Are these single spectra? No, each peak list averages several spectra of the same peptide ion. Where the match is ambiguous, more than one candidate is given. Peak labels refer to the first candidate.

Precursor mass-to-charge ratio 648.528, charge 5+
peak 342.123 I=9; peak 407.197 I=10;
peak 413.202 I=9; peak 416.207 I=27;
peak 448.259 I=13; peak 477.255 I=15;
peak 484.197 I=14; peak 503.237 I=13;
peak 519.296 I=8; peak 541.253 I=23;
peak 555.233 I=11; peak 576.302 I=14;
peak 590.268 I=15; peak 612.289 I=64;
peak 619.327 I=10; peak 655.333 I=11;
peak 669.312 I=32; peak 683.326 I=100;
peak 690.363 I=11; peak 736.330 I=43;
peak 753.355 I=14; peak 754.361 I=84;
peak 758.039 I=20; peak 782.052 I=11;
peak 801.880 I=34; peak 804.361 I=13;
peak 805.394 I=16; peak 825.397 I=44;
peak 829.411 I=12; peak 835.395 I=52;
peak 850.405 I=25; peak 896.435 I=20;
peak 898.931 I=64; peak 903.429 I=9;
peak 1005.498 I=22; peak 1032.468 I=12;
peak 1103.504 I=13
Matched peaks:
683.326	b7
754.361	b8
612.289	b6
898.931	y18++
825.397	b9
801.880	y16++
669.312	y13++
416.207	y4
850.405	y17++
541.253	b5
758.039	y23+++
896.435	b10
805.394	y25+++
590.268	y6
753.355	y15++
484.197	int. PEDAA
1103.504	y11
503.237	y5
804.361	y8
1032.468	y10
555.233	int. PEDAAA
655.333	a7
413.202	b9++
342.123	int. PED
903.429	y9
Peptide call: KPEDAAAAAAAPAVHAPPPPAPHAEVDVSSPDGK [near certain]
Elemental formula: C142H220N40O47 | Calculated monoisotopic mass: 3237.6055 Da | Matched intensity: 76% | Bonds covered: 19 of 33 | Residues whose order the peaks leave open: K1-A5, P12-A16, P20-A21, P22-H23, D27-V28, P31-K34

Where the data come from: Taxon: Zea mays. The experiment used CID for fragmentation.